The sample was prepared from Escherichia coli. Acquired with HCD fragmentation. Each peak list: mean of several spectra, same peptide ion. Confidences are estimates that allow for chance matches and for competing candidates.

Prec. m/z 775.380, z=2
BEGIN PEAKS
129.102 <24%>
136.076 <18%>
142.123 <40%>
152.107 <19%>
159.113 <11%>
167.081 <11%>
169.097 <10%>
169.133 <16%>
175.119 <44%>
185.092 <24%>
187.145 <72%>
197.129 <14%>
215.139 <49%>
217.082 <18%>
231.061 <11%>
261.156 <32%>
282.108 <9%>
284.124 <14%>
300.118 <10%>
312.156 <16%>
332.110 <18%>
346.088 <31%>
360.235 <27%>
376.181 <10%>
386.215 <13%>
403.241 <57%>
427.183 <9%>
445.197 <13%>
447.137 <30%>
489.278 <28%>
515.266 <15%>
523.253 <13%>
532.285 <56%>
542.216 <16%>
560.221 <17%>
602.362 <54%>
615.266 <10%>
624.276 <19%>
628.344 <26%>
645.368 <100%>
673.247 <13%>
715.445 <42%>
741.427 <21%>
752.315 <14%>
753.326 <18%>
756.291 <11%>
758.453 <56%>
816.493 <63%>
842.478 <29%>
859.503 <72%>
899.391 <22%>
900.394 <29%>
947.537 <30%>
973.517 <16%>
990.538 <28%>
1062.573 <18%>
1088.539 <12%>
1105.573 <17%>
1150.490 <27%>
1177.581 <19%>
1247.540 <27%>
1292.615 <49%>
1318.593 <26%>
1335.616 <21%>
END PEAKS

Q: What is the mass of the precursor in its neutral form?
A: The expression (m/z − 1.00728) × 2 evaluates to 1548.745 Da.

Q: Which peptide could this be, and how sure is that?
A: LTDDDMT[+43.0058]IIEGKR [secure]

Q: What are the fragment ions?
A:
- y7+, 859.503
- a2+, 187.145
- y5+, 602.362
- b2+, 215.139
- y1+, 175.119
- y6+, 715.445
- int(DDD), 346.088
- int(TDDD), 447.137
- y7-NH3+, 842.478
- y4+, 489.278
- y8+, 990.538
- b11+, 1247.540
- y3+, 360.235
- y11-NH3+, 1318.593
- y11+, 1335.616
- int(TDD), 332.110
- b5+, 560.221
- y9+, 1105.573
- b5-H2O+, 542.216
- b3-H2O+, 312.156
- y8-NH3+, 973.517
- b2-H2O+, 197.129
- b6-H2O+, 673.247
- b4+, 445.197
- y9-NH3+, 1088.539
- b4-H2O+, 427.183

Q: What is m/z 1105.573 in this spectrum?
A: m/z 1105.573 represents y9+, namely the last 9 residues (DMTIIEGKR), charge 1+.

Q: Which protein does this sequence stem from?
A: UPF0337 protein YjbJ (yjbJ, P68206), residues 24 to 36.

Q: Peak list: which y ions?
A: y1, y3, y4, y5, y6, y7, y8, y9 and y11.

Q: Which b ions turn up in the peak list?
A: b2, b4, b5 and b11.